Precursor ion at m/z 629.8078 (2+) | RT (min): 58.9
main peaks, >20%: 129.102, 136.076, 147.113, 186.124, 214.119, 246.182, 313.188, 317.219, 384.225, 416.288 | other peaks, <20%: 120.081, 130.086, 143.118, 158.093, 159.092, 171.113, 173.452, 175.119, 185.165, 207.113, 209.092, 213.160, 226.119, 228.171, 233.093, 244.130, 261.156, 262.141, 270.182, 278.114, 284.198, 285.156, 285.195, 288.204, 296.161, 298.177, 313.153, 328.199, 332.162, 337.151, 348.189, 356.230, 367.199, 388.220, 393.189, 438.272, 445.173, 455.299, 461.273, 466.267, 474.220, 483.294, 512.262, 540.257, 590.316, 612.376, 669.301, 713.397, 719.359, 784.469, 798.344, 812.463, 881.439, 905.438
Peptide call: [Gln->pyro-Glu]-QNKWEEISNK
Est. probability: 0.90
Alternatives: none close
PTMs: cyclisation to pyroglutamate on the N-terminus | Molecular formula: C55H83N15O19 | Calculated mass: 1257.5990 Da | Precursor error: +1.7 ppm
Fragment assignments: 129.102: y1-18, 130.086: y1-17, 147.113: y1, 159.092: imm. W, 244.130: y2-17, 261.156: y2, 337.151: b3-17, 348.189: y3, 461.273: y4, 512.262: a4, 540.257: b4, 590.316: y5, 669.301: b5, 719.359: y6, 798.344: b6, 905.438: y7

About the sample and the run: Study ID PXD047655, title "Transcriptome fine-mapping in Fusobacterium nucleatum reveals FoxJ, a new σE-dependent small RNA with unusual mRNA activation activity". The analysed material came from Fusobacterium nucleatum subsp. nucleatum ATCC 23726. Conditions of this sample: strain: ATCC 23726; material: cells; genome: NZ_CP028109.1. Protease used: trypsin. The spectra come from Orbitrap Fusion, and fragmentation was by HCD.